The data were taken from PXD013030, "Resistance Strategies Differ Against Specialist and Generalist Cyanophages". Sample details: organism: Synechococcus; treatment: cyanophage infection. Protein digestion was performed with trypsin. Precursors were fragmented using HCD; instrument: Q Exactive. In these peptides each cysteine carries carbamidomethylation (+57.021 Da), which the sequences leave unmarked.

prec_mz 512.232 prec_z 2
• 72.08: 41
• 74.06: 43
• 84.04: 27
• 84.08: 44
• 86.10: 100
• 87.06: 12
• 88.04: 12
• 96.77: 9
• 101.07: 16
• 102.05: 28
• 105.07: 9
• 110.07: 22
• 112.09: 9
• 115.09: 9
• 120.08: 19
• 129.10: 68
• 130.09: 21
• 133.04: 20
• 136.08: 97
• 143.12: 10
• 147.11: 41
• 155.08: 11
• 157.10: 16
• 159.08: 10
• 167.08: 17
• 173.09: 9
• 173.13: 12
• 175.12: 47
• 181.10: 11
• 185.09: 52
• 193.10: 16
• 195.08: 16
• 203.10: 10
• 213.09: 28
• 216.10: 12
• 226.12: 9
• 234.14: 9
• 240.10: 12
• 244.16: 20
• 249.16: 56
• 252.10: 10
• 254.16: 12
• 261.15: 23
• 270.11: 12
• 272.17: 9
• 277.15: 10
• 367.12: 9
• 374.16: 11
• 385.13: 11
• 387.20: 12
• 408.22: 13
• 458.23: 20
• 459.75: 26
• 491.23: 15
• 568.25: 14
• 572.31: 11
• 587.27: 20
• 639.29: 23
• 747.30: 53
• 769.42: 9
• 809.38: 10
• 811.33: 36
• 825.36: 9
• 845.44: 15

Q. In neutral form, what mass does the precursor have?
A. Applying (m/z − 1.00728) × 2 yields 1022.449 Da.

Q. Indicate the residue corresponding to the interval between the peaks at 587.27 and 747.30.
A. The gap equals 160.03 and corresponds to cysteine (C) with carbamidomethylation, which has a residue mass of 160.03.

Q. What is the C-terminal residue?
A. That is arginine (R).

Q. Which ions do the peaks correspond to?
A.
  84.04 imm(E-H2O)
  86.10 imm(L/I)
  88.04 imm(D)
  102.05 imm(E)
  112.09 imm(R-NH3)
  133.04 imm(C(cam))
  136.08 imm(Y)
  175.12 y1
  249.16 a2
  277.15 b2
  374.16 y6++
  387.20 y3
  458.23 y4
  587.27 y5
  747.30 y6

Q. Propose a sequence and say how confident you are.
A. LYCEAPDR
Confidence: 0.99